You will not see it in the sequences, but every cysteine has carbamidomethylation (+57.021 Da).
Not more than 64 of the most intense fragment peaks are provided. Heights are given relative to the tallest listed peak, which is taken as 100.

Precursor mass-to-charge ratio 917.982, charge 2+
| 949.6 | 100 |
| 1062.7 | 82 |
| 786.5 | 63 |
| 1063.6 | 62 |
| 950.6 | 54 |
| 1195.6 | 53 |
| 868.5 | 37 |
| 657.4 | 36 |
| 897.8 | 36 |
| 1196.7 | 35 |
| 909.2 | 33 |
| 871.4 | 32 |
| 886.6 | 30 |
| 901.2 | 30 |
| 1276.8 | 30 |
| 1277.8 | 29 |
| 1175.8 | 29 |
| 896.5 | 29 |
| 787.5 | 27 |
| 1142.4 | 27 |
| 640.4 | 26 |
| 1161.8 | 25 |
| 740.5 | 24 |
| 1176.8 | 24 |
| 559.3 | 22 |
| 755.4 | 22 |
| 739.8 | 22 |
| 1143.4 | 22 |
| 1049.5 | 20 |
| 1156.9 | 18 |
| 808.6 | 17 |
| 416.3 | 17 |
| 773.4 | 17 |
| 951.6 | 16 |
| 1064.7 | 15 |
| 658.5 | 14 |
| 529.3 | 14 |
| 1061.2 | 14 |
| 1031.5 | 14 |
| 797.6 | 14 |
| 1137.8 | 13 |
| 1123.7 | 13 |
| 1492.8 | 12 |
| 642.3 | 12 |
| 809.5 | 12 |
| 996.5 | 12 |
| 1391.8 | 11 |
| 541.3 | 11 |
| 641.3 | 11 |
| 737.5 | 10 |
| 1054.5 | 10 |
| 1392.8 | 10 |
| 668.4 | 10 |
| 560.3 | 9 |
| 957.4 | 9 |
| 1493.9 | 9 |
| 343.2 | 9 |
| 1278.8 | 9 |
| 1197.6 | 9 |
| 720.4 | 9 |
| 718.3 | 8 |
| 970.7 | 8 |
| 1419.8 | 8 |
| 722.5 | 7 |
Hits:
#1 [Formyl]-KADTDTLLYEQIIQR (70%)
#2 K[Formyl]ADTDTLLYEQIIQR (15%)
These differ only in where the modification sits.
Neutral mass: 1833.949 Da
Peak identities, assuming the first: 416.3 [y3], 529.3 [y4], 657.4 [y5], 786.5 [y6], 949.6 [y7], 1062.7 [y8], 1175.8 [y9], 1276.8 [y10], 1391.8 [y11], 1492.8 [y12], 343.2 [b3], 559.3 [b5], 773.4 [b7], 886.6 [b8], 1049.5 [b9], 1419.8 [b12], 541.3 [b5-H2O], 642.3 [b6-H2O], 755.4 [b7-H2O], 868.5 [b8-H2O], 1031.5 [b9-H2O], 909.2 [parent-H2O++], 560.3 [b5 isotope], 658.5 [y5 isotope], 787.5 [y6 isotope], 950.6 [y7 isotope], 1063.6 [y8 isotope], 1176.8 [y9 isotope], 1277.8 [y10 isotope], 1392.8 [y11 isotope], 1493.9 [y12 isotope]

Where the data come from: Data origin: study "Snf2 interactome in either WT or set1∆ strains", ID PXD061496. The biological source of the sample is Saccharomyces cerevisiae. The study asks whether the histone H3K4 methyltransferase complex SET1C/COMPASS interacts with and methylates the SWI/SNF remodeler subunit Snf2 in vivo. GFP-tagged Snf2 was affinity-purified with GFP nanobodies from wild-type and set1 deletion yeast strains (three biological replicates each, plus untagged controls), and co-purifying proteins and modifications were identified by LC-MS/MS. Recorded for this sample: material: Snf2-GFP affinity purification; extract: GFP nanobody pull-down, in-gel trypsin digest. Enzymatic digestion was performed using trypsin. Acquired on Orbitrap Fusion. Expect fragment mass errors of up to 0.5 m/z.